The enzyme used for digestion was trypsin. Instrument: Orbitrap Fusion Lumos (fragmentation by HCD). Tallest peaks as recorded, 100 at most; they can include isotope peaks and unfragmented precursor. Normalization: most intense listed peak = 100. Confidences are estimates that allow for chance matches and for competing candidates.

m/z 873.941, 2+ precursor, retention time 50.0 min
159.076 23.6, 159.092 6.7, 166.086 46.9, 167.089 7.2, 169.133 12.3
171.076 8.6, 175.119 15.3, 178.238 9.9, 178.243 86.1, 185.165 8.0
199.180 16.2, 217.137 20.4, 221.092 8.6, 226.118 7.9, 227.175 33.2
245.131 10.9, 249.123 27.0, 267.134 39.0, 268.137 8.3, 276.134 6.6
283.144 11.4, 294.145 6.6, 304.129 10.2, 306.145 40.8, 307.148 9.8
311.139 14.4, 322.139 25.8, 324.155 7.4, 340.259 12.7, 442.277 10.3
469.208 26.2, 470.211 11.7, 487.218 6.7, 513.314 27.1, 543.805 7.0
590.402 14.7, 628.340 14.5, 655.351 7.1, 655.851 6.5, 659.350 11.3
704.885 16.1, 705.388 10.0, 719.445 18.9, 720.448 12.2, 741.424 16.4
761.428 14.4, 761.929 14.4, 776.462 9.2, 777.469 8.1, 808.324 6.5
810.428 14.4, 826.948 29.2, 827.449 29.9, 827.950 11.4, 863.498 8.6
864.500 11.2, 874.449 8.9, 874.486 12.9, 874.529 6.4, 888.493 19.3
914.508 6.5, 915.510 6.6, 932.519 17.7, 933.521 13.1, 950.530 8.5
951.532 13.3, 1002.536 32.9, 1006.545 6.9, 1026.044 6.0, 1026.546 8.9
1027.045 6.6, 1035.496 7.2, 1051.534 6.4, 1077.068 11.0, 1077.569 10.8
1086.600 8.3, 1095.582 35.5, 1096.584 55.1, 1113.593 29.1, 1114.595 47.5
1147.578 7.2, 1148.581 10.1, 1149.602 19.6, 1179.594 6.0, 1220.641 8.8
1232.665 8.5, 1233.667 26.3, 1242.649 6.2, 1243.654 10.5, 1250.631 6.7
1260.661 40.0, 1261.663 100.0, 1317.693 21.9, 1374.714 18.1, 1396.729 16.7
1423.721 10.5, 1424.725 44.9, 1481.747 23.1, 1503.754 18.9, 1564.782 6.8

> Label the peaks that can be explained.
y1+ (166.086) | y2+ (267.134) | y3+ (324.155) | y4+ (487.218) | b2+ (227.175) | b3+ (340.259) | b5+ (590.402) | b6+ (719.445) | b7+ (776.462) | b8+ (863.498) | b9+ (950.530) | b10+ (1113.593) | b11+ (1260.661) | b12+ (1423.721) | y2-H2O+ (249.123) | y3-H2O+ (306.145) | y4-H2O+ (469.208) | b9-H2O+ (932.519) | b10-H2O+ (1095.582) | b11-H2O+ (1242.649) | a2+ (199.180) | a11+ (1232.665) | internal-YGT-H2O (304.129) | internal-YGT (322.139) | y1+ isotope (167.089) | y2+ isotope (268.137) | y3-H2O+ isotope (307.148) | y4-H2O+ isotope (470.211) | b6+ isotope (720.448) | b7+ isotope (777.469) | b9-H2O+ isotope (933.521)

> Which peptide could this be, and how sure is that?
ILILHEGSSYFYGTF [secure]

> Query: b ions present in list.
b2, b3, b5, b6, b7, b8, b9, b10, b11 and b12.

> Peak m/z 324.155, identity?
It is y3+ at m/z 324.155: the last 3 residues (GTF), charge 1+.

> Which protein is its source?
Cystic fibrosis transmembrane conductance regulator (CFTR, P13569), residues 616 to 630.

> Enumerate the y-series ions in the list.
y1, y2, y3 and y4.